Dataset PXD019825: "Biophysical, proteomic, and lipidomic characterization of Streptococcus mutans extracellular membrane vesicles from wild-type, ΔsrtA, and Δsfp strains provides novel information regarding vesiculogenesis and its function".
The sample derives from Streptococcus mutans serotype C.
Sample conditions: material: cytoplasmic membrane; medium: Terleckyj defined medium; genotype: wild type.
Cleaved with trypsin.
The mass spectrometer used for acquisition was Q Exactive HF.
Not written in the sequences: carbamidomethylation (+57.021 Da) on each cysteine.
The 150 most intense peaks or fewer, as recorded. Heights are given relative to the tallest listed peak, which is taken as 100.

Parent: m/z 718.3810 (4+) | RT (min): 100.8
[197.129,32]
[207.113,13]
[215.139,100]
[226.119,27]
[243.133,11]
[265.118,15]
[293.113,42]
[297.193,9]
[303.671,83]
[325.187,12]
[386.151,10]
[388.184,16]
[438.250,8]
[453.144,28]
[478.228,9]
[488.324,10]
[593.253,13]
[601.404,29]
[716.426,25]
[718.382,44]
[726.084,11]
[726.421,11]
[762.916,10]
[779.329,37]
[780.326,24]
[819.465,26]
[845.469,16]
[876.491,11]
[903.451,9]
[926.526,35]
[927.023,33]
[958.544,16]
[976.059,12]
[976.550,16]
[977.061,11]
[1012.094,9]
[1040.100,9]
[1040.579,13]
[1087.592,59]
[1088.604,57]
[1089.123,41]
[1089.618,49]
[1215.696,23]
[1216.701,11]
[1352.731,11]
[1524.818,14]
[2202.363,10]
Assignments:
m/z 488.324: y4
m/z 601.404: y5
m/z 716.426: y6
m/z 845.469: y7
m/z 958.544: y8
m/z 1087.592: y9
m/z 1215.696: y10
m/z 1352.731: y11
m/z 1524.818: y13
m/z 762.916: y13 2+
m/z 819.465: y14 2+
m/z 926.526: y16 2+
m/z 976.059: y17 2+
m/z 1040.100: y19 2+
m/z 726.084: y20 3+
m/z 243.133: b2
m/z 388.184: b3-H2O
m/z 215.139: a2
m/z 226.119: int(PGA)
m/z 265.118: int(YE-CO)
m/z 293.113: int(YE)
m/z 325.187: int(PGAV)
m/z 453.144: int(YEC)
m/z 726.421: y20 3+ isotope
m/z 927.023: y16 2+ isotope
m/z 1088.604: y9 isotope
m/z 1216.701: y10 isotope
Proposed sequence: EIYECPGAVTLLTAHKEIEDITLVR 99%
Molecular formula: C127H208N32O41S
Calculated monoisotopic mass: 2869.4895 Da
Bond coverage: 15 of 24
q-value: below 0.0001
Neutral mass: 2869.495 Da
Order taken from the database: E1-I2, Y3-C5, G7-A8, T10-L11, T13-A14, T22-R25